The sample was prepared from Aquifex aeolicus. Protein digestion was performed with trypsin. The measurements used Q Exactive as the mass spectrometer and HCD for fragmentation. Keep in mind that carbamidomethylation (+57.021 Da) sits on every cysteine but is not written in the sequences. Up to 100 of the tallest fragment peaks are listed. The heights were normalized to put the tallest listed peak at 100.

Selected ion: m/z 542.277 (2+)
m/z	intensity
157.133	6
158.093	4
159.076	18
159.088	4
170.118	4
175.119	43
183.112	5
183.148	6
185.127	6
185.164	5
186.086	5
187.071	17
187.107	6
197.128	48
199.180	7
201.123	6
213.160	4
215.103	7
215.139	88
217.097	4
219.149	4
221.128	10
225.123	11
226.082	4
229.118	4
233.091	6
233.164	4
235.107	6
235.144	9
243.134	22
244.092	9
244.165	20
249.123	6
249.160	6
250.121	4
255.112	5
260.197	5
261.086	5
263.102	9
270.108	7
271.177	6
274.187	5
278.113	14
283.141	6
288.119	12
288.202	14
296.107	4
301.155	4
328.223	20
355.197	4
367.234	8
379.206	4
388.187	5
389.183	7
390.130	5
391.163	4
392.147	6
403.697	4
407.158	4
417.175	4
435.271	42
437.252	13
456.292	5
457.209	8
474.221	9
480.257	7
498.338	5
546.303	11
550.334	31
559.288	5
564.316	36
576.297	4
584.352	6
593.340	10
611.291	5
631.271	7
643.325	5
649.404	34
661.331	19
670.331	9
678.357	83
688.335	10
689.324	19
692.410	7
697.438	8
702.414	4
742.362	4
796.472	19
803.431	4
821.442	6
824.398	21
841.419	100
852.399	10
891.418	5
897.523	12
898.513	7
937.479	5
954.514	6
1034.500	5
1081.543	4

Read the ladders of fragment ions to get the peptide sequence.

With m/z 542.277 and charge 2+, the precursor has a neutral mass of 1082.539 Da.

y fragments, read from the C-terminus, starting with one water and one proton (19.018):
y1 175.119: +156.101 = R
y2 288.202: +113.083 = L/I
y3 435.271: +147.069 = F
y4 564.316: +129.045 = E
y5 678.357: +114.041 = N
y6 841.419: +163.062 = Y
Gap from the last y ion to MH+: 242.13 = a gap consistent with E + L/I, or K + N

So far the sequence reads [242.13 Da]YNEFLR, with masses in place of the unread parts. L is written for L/I.

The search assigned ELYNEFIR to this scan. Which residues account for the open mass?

The gap of 242.13 is EL, calculated 242.127.
Total: 1082.540 Da calculated, 1082.539 Da from the precursor.

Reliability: very high, 99%
Annotation:
y1-NH3	158.093
y1	175.119
a2	215.139
b2-H2O	225.123
int. NE-H2O	226.082
b2	243.134
int. NE	244.092
int. YN-CO	250.121
y2-NH3	271.177
int. YN	278.113
y2	288.202
b3-H2O	388.187
int. NEF	391.163
int. YNE	407.158
y3	435.271
y4-H2O	546.303
y4	564.316
b5-H2O	631.271
y5-NH3	661.331
y5	678.357
y6-NH3	824.398
y6	841.419
b7-H2O	891.418
y7-NH3	937.479